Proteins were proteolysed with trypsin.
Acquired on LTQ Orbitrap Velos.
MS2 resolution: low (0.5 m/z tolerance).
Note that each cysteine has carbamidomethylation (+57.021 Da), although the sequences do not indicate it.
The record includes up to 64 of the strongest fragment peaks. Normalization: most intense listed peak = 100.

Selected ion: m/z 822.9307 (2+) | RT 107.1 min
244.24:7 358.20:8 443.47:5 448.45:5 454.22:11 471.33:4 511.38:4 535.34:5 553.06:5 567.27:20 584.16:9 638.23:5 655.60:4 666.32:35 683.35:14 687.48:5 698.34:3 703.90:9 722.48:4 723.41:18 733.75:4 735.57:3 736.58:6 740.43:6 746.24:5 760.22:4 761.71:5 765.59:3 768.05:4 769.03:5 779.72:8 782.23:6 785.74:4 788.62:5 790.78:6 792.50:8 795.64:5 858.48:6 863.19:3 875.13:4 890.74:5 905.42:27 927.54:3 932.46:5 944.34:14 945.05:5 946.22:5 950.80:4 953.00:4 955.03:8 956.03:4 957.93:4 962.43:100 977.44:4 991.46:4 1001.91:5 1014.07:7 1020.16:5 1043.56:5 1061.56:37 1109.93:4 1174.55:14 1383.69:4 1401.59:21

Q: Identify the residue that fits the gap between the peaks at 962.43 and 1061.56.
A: Delta = 99.13; match: valine (V) (residue mass 99.07).

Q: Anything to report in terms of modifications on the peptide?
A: No, none.

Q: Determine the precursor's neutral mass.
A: It is 1643.847 Da, since (m/z − 1.00728) × 2 gives that value.

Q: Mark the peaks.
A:
244.24,y2
535.34,y5
905.42,y8
962.43,y9
1061.56,y10
1174.55,y11
358.20,b3
471.33,b4
584.16,b5
683.35,b6
740.43,b7
1401.59,b13
944.34,y9-H2O
1043.56,y10-H2O
454.22,b4-NH3
567.27,b5-NH3
666.32,b6-NH3
722.48,b7-H2O
723.41,b7-NH3
1383.69,b13-H2O

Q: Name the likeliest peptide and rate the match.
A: GNWLLVGSPWSGFPK (almost certain)

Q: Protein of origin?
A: Integrin alpha-2 (ITGA2, P53710), residues 49 to 63.